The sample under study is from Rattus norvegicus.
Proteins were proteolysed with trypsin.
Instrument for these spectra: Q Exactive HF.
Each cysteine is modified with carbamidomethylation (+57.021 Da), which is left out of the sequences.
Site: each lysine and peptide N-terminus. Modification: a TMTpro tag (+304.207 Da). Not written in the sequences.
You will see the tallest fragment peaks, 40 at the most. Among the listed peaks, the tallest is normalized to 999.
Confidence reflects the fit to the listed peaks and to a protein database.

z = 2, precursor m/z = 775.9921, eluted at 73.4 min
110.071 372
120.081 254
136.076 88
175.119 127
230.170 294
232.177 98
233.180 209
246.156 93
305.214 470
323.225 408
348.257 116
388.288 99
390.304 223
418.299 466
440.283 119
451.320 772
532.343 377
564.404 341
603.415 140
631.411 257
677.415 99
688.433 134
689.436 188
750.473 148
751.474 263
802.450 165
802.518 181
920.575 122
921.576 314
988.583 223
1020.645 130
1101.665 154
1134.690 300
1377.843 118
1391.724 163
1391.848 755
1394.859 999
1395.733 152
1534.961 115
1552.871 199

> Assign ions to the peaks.
intact tag	305.214
a1	390.304
b1	418.299
y1	451.320
b2	532.343
y2	564.404
a3	603.415
b3	631.411
b4	688.433
y4	750.473
y6	920.575

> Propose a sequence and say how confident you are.
INVGIGEIK, 0.99